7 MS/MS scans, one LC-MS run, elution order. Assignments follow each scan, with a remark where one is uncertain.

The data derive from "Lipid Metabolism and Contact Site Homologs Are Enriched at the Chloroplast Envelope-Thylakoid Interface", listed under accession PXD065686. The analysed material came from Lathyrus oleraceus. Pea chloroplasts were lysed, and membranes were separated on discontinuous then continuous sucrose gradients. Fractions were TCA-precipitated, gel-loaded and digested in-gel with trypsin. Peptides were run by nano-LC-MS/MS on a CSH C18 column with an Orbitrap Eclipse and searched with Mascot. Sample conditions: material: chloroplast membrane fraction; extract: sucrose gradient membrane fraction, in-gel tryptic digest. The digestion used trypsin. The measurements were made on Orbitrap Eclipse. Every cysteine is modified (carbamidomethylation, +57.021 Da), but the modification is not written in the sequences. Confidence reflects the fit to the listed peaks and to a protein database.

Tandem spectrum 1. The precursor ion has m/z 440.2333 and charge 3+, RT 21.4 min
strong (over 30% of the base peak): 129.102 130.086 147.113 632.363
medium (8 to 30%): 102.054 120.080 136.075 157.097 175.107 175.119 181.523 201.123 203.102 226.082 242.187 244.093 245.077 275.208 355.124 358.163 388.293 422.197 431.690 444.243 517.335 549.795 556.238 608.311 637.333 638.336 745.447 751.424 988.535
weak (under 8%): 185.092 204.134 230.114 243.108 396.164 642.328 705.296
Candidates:
1. TTQNEIN(+0.98)ELKK (prob. 0.99)
Theoretical neutral mass: 1317.6776 Da | Explained intensity: 67%
Fragment assignments:
m/z 129.102: y1-H2O+
m/z 130.086: y1-NH3+
m/z 632.363: y5+
m/z 147.113: y1+
m/z 549.795: y9-H2O++
m/z 517.335: y4+
m/z 988.535: y8+
m/z 275.208: y2+
m/z 745.447: y6+
m/z 102.054: imm(E)
m/z 242.187: internal-LK
m/z 244.093: internal-NE
m/z 203.102: b2+
m/z 388.293: y3+
m/z 358.163: internal-EIN(+0.98)
m/z 175.107: a2+
m/z 245.077: internal-N(+0.98)E
m/z 556.238: b5-H2O+
m/z 226.082: internal-NE-H2O
m/z 185.092: b2-H2O+
m/z 230.114: internal-TQ
m/z 243.108: internal-QN

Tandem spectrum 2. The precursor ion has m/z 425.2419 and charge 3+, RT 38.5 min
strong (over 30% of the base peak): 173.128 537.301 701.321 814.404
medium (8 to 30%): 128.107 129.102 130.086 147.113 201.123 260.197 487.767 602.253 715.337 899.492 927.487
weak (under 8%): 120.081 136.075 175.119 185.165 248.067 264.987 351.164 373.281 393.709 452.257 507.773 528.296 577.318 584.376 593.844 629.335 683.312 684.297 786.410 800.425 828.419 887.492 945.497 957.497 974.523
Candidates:
1. SIVSNRQ(+0.98)DLLK (prob. 0.50)
2. SIVSN(+0.98)RQDLLK (prob. 0.45)
Fragment assignments, taking the likeliest candidate:
m/z 173.128: a2+
m/z 537.301: y9++
m/z 147.113: y1+
m/z 130.086: y1-NH3+
m/z 129.102: y1-H2O+
m/z 487.767: y8++
m/z 201.123: b2+
m/z 260.197: y2+
m/z 373.281: y3+
m/z 393.709: b7++
m/z 974.523: y8+
m/z 786.410: b7+
m/z 528.296: y9-H2O++
m/z 887.492: y7+
m/z 957.497: y8-NH3+
m/z 593.844: y10++

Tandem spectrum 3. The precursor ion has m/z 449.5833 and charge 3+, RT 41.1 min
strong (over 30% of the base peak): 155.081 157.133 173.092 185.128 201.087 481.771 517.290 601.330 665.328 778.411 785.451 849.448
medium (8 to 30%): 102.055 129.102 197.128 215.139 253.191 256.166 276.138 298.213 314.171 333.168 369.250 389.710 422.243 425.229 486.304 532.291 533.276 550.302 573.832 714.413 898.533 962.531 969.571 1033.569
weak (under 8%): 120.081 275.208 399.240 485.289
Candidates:
1. AEIALALN(+0.98)QM(+15.99)KK (prob. 0.99)
Theoretical neutral mass: 1345.7275 Da | Explained intensity: 93%
Fragment assignments:
m/z 173.092: a2+
m/z 665.328: y5+
m/z 157.133: internal-IA-CO
m/z 185.128: internal-IA
m/z 849.448: y7+
m/z 201.087: b2+
m/z 778.411: y6+
m/z 601.330: y5-CH4SO+
m/z 785.451: y7-CH4SO+
m/z 517.290: y9++
m/z 481.771: y8++
m/z 714.413: y6-CH4SO+
m/z 425.229: y7++
m/z 550.302: y4+
m/z 256.166: internal-ALA
m/z 102.055: imm(E)
m/z 962.531: y8+
m/z 389.710: y6++
m/z 298.213: internal-IAL
m/z 898.533: y8-CH4SO+
m/z 486.304: y4-CH4SO+
m/z 314.171: b3+
m/z 422.243: y3+
m/z 129.102: y1-H2O+
m/z 369.250: internal-IALA
m/z 1033.569: y9+
m/z 573.832: y10++
m/z 333.168: y5++
m/z 532.291: y4-H2O+
m/z 533.276: y4-NH3+
m/z 276.138: internal-M(+15.99)K
m/z 969.571: y9-CH4SO+
m/z 275.208: y2+
m/z 485.289: y9-CH4SO++

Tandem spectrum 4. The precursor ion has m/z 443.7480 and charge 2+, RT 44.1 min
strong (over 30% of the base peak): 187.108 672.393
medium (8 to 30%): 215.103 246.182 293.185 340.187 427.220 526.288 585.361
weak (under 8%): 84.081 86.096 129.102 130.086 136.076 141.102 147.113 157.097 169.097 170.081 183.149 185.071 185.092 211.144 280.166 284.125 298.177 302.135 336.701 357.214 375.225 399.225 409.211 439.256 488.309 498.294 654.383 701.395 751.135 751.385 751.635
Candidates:
1. N(+0.98)VSPIEVK (prob. 0.98)
Theoretical neutral mass: 885.4807 Da | Explained intensity: 88%
Fragment assignments:
m/z 187.108: a2+
m/z 672.393: y6+
m/z 585.361: y5+
m/z 427.220: internal-SPIE
m/z 215.103: b2+
m/z 340.187: internal-PIE
m/z 293.185: y5++
m/z 246.182: y2+
m/z 357.214: y3-H2O+
m/z 375.225: y3+
m/z 488.309: y4+
m/z 86.096: imm(L/I)
m/z 302.135: b3+
m/z 147.113: y1+
m/z 336.701: y6++
m/z 183.149: internal-PI-CO
m/z 439.256: internal-PIEV
m/z 157.097: internal-SP-CO
m/z 298.177: internal-SPI
m/z 129.102: y1-H2O+
m/z 211.144: internal-PI
m/z 654.383: y6-H2O+
m/z 130.086: y1-NH3+
m/z 280.166: internal-SPI-H2O
m/z 185.092: internal-SP
m/z 84.081: imm(K-NH3)
m/z 284.125: b3-H2O+

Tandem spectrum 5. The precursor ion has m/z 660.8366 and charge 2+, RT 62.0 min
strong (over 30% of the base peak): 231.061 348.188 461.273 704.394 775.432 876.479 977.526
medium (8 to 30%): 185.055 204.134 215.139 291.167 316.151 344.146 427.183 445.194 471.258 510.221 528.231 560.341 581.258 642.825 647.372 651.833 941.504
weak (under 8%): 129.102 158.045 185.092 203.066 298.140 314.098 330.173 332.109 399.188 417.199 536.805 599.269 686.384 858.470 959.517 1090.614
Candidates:
1. N(+0.98)DLTTAGSVLGSGK (prob. 0.98)
Theoretical neutral mass: 1319.6569 Da | Explained intensity: 86%
Fragment assignments:
m/z 876.479: y10+
m/z 704.394: y8+
m/z 977.526: y11+
m/z 775.432: y9+
m/z 348.188: y4+
m/z 231.061: b2+
m/z 461.273: y5+
m/z 445.194: b4+
m/z 427.183: b4-H2O+
m/z 344.146: b3+
m/z 647.372: y7+
m/z 528.231: b5-H2O+
m/z 316.151: a3+
m/z 291.167: y3+
m/z 560.341: y6+
m/z 215.139: internal-LT
m/z 651.833: precursor-H2O++
m/z 204.134: y2+
m/z 417.199: a4+
m/z 599.269: b6-H2O+
m/z 858.470: y10-H2O+
m/z 203.066: a2+
m/z 959.517: y11-H2O+
m/z 129.102: y1-H2O+
m/z 1090.614: y12+
m/z 536.805: y12-H2O++
m/z 686.384: y8-H2O+

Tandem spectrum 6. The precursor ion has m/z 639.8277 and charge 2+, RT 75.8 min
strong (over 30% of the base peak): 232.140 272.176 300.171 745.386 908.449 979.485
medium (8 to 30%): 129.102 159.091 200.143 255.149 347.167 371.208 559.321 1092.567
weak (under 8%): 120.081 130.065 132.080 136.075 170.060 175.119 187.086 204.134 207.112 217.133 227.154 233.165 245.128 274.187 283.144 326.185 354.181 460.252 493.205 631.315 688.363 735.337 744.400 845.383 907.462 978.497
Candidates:
1. WLAYGEVIN(+0.98)GR (prob. 0.99)
Theoretical neutral mass: 1277.6404 Da | Explained intensity: 74%
Fragment assignments:
m/z 979.485: y9+
m/z 272.176: a2+
m/z 908.449: y8+
m/z 745.386: y7+
m/z 232.140: y2+
m/z 300.171: b2+
m/z 159.091: imm(W)
m/z 1092.567: y10+
m/z 371.208: b3+
m/z 347.167: y3+
m/z 559.321: y5+
m/z 460.252: y4+
m/z 136.075: imm(Y)
m/z 688.363: y6+
m/z 631.315: precursor-NH3++
m/z 175.119: y1+

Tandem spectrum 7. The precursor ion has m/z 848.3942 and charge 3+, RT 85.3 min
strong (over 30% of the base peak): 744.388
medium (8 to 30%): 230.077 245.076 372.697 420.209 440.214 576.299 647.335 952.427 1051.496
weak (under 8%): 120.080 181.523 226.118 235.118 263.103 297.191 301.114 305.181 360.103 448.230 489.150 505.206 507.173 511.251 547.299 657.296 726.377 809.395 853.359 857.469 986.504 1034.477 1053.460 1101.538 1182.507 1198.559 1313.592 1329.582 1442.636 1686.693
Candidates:
1. N(+0.98)NAGFPHNVVFDEDEIPAGVDASK (prob. 0.65)
2. NN(+0.98)AGFPHNVVFDEDEIPAGVDASK (prob. 0.30)
Fragment assignments, taking the likeliest candidate:
m/z 744.388: y8+
m/z 1051.496: b10+
m/z 372.697: y8++
m/z 952.427: b9+
m/z 245.076: internal-DE
m/z 576.299: y6+
m/z 230.077: b2+
m/z 440.214: internal-PAGVD
m/z 647.335: y7+
m/z 420.209: y4+
m/z 857.469: y9+
m/z 1198.559: b11+
m/z 120.080: imm(F)
m/z 1101.538: y11+
m/z 507.173: internal-FDED
m/z 1313.592: b12+
m/z 726.377: y8-H2O+
m/z 305.181: y3+
m/z 511.251: internal-PAGVDA
m/z 360.103: internal-DED
m/z 1686.693: b15+
m/z 853.359: b8+
m/z 263.103: internal-FD
m/z 301.114: b3+
m/z 1442.636: b13+
m/z 226.118: internal-PAG
m/z 547.299: internal-PHNVV
m/z 986.504: y10+
m/z 235.118: internal-PH
m/z 1034.477: b10-NH3+
m/z 448.230: internal-PHNV
m/z 505.206: b5+
m/z 657.296: b12++